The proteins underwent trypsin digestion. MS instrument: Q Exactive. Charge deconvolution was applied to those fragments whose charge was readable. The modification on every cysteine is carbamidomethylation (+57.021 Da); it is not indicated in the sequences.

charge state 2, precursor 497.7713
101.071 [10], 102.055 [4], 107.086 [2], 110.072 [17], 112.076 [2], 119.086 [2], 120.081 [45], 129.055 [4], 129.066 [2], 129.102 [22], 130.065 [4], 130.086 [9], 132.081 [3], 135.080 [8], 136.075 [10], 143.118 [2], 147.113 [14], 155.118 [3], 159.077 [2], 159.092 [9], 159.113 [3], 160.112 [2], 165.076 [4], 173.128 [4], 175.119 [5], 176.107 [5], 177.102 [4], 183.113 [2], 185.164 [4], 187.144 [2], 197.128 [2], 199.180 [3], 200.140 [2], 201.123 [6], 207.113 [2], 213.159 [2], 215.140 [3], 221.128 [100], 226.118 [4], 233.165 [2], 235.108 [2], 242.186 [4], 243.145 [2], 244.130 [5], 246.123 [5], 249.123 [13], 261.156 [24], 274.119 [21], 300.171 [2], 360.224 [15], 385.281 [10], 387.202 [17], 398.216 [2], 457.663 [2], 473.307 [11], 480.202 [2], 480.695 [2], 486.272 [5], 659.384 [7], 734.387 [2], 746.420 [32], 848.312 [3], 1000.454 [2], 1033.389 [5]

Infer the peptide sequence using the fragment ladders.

Precursor m/z 497.7713, charge 2+, neutral mass 993.528 Da.

y ions, from the C-terminus, starting at water plus a proton (19.018):
y1 147.113: +128.095 = K
y2 261.156: +114.043 = N
y3 360.224: +99.068 = V
y4 473.307: +113.083 = L/I
y5 659.384: +186.077 = W
y6 746.420: +87.036 = S
Beyond the last y ion, up to the whole peptide (MH+): 248.12 = a gap that may be F + T (this step gives no order)

b ions read from the N-terminal end; the starting point is a proton (1.007):
b2 249.123: +248.116 = a gap that may be F + T (this step gives no order)
b? 734.387: +485.264 = an unresolved gap
Last b ion to whole peptide (MH+, less water): 242.14 = a gap that may be E + L/I, or K + N (this step gives no order)

These singly charged ions give only part of the sequence: <gap 248.116>SWLVNK. I and L are not distinguished.

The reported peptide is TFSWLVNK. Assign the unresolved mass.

- TF: calculated 248.116, observed 248.116
The peptide's calculated mass is 993.528 Da.

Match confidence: very high, 99%
Peaks accounted for:
221.128,a2
120.081,F immonium
746.420,y6
261.156,y2
129.102,y1-H2O
274.119,SW internal
387.202,SWL internal
360.224,y3
147.113,y1
249.123,b2
473.307,y4
159.092,W immonium
130.086,y1-NH3
659.384,y5
246.123,SW-CO internal
486.272,SWLV internal
244.130,y2-NH3
185.164,LV-CO internal
300.171,WL internal
235.108,FS internal
207.113,FS-CO internal
734.387,b6
243.145,y2-H2O
213.159,LV internal